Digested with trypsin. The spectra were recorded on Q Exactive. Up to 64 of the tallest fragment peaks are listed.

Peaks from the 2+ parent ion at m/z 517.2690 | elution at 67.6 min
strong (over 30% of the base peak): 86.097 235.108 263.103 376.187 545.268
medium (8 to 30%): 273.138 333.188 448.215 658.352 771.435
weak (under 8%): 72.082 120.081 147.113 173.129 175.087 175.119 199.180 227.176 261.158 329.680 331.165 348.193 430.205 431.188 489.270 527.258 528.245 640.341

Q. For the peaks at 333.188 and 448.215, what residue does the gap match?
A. It works out to 115.027, which fits aspartate (D) (residue mass 115.027).

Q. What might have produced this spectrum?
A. {"DFLLPDGTR": "high"}

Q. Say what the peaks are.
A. y5 (545.268); b2 (263.103); a2 (235.108); b3 (376.187); immonium L/I (86.097); y3 (333.188); y4 (448.215); y5 2+ (273.138); y7 (771.435); y6 (658.352); y5-H2O (527.258); immonium F (120.081); internal LL-CO (199.180); y1 (175.119); y5-NH3 (528.245); a3 (348.193); y4-NH3 (431.188); y4-H2O (430.205); internal LL (227.176); y6 2+ (329.680); y6-H2O (640.341); b4 (489.270); internal FL (261.158)

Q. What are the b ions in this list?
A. b2, b3 and b4.

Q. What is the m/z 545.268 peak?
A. The peak at m/z 545.268 is the ion y5, which here means the last 5 residues (PDGTR), charge 1+.